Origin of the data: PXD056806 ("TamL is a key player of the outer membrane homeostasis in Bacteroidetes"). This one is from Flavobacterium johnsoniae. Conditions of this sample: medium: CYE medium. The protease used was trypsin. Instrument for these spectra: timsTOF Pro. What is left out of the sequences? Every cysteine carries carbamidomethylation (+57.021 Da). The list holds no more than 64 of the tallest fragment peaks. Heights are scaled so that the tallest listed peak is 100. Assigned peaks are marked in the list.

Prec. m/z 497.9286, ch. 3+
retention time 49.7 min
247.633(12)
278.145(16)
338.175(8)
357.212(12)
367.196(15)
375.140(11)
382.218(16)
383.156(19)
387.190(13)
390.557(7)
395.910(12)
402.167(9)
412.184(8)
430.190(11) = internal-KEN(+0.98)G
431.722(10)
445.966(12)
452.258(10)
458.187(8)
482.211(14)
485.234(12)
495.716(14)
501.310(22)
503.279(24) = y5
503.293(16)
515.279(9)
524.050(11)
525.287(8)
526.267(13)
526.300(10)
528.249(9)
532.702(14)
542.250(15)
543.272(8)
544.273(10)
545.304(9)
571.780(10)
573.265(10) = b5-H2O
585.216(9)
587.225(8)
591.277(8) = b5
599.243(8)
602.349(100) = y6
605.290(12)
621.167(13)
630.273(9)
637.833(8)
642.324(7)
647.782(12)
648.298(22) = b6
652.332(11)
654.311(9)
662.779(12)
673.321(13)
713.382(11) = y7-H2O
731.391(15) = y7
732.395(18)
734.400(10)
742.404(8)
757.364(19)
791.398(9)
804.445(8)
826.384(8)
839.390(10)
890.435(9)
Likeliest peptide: AFKEN(+0.98)GIEVGDIAK (confidence 0.85); else anything else (confidence 0.15)
Modified residues: deamidation on N5
Molecular formula: C66H106N16O23
Calculated monoisotopic mass: 1490.7617 Da
Mass error: +1.5 ppm
Source protein: Glycine dehydrogenase (decarboxylating) (gcvP, A5FMT0)
Protein positions: 812-825
Taxon: Flavobacterium johnsoniae
Stretches of unproven order: A1-N5, G10-K14